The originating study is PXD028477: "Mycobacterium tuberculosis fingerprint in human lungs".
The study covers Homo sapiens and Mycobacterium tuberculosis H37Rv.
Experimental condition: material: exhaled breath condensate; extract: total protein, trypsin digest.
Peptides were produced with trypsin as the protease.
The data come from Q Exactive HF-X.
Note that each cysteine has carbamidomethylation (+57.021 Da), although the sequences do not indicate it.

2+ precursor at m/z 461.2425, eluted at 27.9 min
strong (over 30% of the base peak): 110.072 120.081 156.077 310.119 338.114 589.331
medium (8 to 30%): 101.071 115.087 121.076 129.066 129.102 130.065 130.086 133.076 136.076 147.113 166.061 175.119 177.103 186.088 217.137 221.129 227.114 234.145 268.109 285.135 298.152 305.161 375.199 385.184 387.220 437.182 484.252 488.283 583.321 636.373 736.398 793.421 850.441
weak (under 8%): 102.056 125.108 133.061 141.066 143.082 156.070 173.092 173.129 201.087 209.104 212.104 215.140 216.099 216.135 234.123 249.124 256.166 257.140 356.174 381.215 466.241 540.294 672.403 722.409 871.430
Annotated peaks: y1 (175.119) | y3 (375.199) | y4 (488.283) | y5 (589.331) | y6 (736.398) | y7 (793.421) | y8 (850.441) | b2 (129.066) | b3 (186.088) | a2 (101.071) | imm. E (102.056) | imm. F (120.081)
Proposed sequence: AGGFTLAER
ID confidence: 0.99
Modified residues: none; Chemical formula: C40H64N12O13; Precursor error: -1.2 ppm; Explained intensity: 29%; Cleavages seen: 7 of 8; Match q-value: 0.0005; Organism: Mycobacterium tuberculosis; Neutral mass: 920.470 Da; Order taken from the database: A7-E8